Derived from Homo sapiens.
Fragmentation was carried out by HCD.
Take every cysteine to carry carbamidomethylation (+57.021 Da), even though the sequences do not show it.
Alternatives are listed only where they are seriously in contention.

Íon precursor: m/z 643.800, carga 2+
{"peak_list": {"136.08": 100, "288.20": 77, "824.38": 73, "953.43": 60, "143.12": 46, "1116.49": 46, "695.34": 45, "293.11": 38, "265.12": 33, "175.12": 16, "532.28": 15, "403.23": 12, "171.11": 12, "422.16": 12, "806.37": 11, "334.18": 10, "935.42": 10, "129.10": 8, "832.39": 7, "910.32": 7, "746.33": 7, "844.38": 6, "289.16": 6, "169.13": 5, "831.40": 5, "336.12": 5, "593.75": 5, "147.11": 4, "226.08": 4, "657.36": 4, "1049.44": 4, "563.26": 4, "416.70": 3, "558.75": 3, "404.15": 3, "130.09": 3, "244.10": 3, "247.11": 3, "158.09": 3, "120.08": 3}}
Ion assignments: y1 +R (175.12); y2 +I (288.20); y3 +D (403.23); y4 +E (532.28); y5 +Y (695.34); y6 +E (824.38); y7 +E (953.43); y8 +Y (1116.49); y8^2 (558.75); b2 +GI (171.11); b3 +Y (334.18); y1-NH3 (158.09); y6-H2O (806.37); y7-H2O (935.42); a2 (143.12); YE-CO internal (265.12); YE internal (293.11); YEE-H2O internal (404.15); YEE internal (422.16); Imm-Y (136.08)
Putative IDs: {"GIYEEYEDIR": "99%"}
Theoretical neutral mass: 1285.5826 Da
Protein match: Tyrosine-protein phosphatase non-receptor type 9 (PTPN9, P43378)
Protein positions: 302-311
Precursor neutral mass: 1285.585 Da